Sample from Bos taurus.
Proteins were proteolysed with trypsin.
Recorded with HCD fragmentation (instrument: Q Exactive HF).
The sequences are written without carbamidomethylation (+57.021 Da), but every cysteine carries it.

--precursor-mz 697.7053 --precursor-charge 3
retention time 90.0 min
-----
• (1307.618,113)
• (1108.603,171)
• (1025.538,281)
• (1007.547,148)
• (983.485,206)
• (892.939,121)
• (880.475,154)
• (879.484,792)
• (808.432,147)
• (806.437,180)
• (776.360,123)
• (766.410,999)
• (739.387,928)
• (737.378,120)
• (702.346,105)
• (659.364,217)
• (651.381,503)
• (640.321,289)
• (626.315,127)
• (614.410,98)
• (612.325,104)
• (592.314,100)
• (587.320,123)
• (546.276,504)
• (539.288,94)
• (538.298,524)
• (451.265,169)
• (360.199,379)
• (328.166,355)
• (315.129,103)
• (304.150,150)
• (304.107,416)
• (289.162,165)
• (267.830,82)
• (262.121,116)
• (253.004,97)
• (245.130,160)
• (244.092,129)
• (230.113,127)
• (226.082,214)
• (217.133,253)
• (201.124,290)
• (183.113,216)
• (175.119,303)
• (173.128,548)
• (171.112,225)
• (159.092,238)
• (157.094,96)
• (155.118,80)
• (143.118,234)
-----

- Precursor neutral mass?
  A neutral mass of 2090.094 Da follows from (m/z − 1.00728) × 3.

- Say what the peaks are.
  m/z 175.12: y1 +R
m/z 451.27: y3 +YL
m/z 538.30: y4 +S
m/z 651.38: y5 +L
m/z 766.41: y6 +D
m/z 879.48: y7 +L
m/z 1007.55: y8 +Q
m/z 1108.60: y9 +T
m/z 640.32: b5
m/z 739.39: b6 +V
m/z 612.33: a5
m/z 587.32: PFTQL internal
m/z 702.35: PFTQLD internal

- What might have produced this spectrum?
  LNQHFVPFTQLDLSYLR (confident, 99%)

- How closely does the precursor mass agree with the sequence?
  Theoretical m/z 697.7056; mass error -0.4 ppm.

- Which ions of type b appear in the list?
  b5 and b6.

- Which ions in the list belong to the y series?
  y1, y3, y4, y5, y6, y7, y8 and y9.